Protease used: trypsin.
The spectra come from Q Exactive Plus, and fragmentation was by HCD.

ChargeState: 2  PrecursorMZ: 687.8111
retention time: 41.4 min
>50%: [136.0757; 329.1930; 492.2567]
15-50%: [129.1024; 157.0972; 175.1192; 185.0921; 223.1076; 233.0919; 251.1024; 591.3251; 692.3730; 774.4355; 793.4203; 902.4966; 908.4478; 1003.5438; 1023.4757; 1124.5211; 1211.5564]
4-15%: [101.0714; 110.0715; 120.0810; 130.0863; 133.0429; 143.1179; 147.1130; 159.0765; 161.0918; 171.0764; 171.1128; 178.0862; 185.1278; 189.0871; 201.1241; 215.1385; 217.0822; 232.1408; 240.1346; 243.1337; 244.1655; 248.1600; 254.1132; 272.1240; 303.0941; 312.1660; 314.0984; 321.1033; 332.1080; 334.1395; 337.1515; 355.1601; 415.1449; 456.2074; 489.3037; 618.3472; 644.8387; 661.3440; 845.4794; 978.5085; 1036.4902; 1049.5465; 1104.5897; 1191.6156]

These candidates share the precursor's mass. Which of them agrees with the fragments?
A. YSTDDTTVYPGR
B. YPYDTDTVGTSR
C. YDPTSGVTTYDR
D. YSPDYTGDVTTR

Best fit: A

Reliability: 0.99
Assigned peaks:
ion	m/z
imm(Y)	136.0757
internal ST-CO	161.0918
internal ST-H2O	171.0764
y1	175.1192
internal ST	189.0871
internal TV	201.1241
internal TD	217.0822
a2	223.1076
y2	232.1408
b2-H2O	233.0919
b2	251.1024
y3-NH3	312.1660
internal TDD-H2O	314.0984
y3	329.1930
internal TDD	332.1080
b3-H2O	334.1395
y4	492.2567
y5	591.3251
y6	692.3730
y7	793.4203
y8	908.4478
y9	1023.4757
y10	1124.5211
y11	1211.5564